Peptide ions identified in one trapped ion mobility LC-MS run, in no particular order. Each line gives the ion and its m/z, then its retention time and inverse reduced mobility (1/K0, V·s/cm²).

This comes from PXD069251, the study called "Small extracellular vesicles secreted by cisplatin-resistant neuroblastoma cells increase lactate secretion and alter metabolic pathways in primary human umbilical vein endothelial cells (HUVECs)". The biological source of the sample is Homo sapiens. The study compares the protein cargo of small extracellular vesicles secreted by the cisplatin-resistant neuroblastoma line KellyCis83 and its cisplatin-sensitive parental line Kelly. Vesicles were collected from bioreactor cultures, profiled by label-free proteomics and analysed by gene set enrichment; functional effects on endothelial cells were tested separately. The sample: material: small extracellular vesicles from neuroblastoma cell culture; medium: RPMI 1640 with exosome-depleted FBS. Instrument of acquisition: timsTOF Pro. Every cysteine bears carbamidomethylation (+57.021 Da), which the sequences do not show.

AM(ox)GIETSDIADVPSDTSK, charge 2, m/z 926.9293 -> 1/K0 1.095, RT 26.6 min
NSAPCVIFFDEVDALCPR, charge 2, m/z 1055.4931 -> 1/K0 1.176, RT 54.1 min
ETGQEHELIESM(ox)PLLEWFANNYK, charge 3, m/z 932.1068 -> 1/K0 0.984, RT 52.6 min
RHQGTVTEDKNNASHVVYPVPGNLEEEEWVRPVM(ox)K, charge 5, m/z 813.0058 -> 1/K0 1.048, RT 29.0 min
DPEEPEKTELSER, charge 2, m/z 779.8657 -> 1/K0 1.000, RT 14.2 min
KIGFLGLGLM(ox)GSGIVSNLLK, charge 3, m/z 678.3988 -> 1/K0 0.871, RT 53.2 min
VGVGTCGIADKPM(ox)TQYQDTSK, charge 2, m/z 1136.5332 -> 1/K0 1.183, RT 18.8 min
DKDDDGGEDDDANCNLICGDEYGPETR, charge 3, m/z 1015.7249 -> 1/K0 0.962, RT 27.6 min
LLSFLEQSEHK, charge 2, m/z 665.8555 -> 1/K0 0.975, RT 28.8 min
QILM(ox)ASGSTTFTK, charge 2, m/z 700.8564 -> 1/K0 0.970, RT 23.2 min
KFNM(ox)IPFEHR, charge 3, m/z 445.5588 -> 1/K0 0.734, RT 17.9 min
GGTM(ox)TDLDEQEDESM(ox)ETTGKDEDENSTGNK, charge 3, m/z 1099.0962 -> 1/K0 1.020, RT 14.4 min
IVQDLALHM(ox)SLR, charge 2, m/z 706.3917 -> 1/K0 1.020, RT 23.9 min
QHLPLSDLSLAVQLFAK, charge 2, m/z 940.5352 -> 1/K0 1.146, RT 54.0 min
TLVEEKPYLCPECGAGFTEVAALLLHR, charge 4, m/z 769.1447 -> 1/K0 1.020, RT 51.7 min
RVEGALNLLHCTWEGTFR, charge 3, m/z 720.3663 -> 1/K0 0.933, RT 39.2 min
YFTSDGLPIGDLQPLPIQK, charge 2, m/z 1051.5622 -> 1/K0 1.187, RT 49.5 min
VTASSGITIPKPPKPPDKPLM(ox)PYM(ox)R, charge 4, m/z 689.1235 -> 1/K0 0.981, RT 28.3 min
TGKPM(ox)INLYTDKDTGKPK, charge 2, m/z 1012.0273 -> 1/K0 1.127, RT 13.1 min
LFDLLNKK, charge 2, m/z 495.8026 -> 1/K0 0.837, RT 28.4 min
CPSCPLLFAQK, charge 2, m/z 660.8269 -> 1/K0 0.933, RT 30.6 min
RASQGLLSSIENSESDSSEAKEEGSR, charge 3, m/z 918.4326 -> 1/K0 0.990, RT 23.5 min
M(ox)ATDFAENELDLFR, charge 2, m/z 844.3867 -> 1/K0 1.046, RT 45.4 min
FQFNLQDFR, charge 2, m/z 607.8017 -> 1/K0 0.918, RT 42.2 min
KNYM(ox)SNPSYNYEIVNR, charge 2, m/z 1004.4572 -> 1/K0 1.121, RT 20.3 min
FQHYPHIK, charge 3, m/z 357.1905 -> 1/K0 0.695, RT 10.8 min
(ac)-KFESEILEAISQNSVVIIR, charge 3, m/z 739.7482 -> 1/K0 0.983, RT 56.4 min
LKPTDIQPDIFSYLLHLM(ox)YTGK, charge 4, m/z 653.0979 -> 1/K0 0.889, RT 54.9 min
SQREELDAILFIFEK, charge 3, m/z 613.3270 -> 1/K0 0.874, RT 54.0 min
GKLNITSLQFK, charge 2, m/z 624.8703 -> 1/K0 0.936, RT 28.8 min
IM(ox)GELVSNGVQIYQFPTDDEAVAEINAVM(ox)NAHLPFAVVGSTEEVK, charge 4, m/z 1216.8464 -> 1/K0 1.232, RT 57.3 min